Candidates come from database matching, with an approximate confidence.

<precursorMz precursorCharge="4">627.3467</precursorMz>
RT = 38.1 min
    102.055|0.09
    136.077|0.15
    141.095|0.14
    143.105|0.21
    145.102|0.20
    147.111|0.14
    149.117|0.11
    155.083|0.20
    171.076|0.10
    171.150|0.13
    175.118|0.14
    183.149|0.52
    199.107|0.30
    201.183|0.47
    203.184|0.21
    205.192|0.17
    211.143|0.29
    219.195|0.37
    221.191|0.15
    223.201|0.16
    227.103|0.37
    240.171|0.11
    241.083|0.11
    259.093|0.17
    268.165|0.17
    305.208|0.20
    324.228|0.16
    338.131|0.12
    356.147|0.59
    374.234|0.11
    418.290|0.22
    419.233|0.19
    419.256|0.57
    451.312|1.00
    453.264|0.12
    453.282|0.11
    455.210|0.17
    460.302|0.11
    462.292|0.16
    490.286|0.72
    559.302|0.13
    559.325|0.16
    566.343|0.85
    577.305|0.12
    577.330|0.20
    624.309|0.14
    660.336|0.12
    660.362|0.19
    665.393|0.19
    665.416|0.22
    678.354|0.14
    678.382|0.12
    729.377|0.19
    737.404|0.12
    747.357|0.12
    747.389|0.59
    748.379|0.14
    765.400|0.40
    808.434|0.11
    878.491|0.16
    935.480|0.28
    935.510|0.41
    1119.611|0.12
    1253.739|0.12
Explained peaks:
y1 451.312
y2 566.343
y3 665.416
y7 1119.611
b1 419.256
b2 490.286
b3 577.330
b4 678.382
b5 765.400
b6 878.491
b7 935.510
y4-NH3^2 374.234
b3-H2O 559.325
b4-H2O 660.362
b5-H2O 747.389
b5-NH3 748.379
a2 462.292
int GP 155.083
int PI-CO 183.149
int EP-CO 199.107
int PI 211.143
int EP 227.103
int EE-H2O 241.083
int EE 259.093
int LGP 268.165
int PIL 324.228
int EPE 356.147
int PEEV 455.210
Imm-E 102.055
Possible sequences:
- (+304.21)-NASTSLGPILEPEEVVDK(+304.21): near certain
Mods: an iTRAQ 8-plex tag on the N-terminus and an iTRAQ 8-plex tag on K18
Chemical formula: C96[13C]14H184N26[15N]2O37
Matched intensity: 61%
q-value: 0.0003
Taxon: Felis catus
Observed mass: 2505.358 Da
Order taken from the database: P8-E11, P12-V15

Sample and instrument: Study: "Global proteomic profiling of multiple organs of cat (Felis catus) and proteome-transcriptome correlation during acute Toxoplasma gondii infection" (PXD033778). Sample origin: Felis catus. Sample conditions: time: 7 days post-infection. The proteins had been digested by trypsin. For these measurements the instrument was TripleTOF 5600.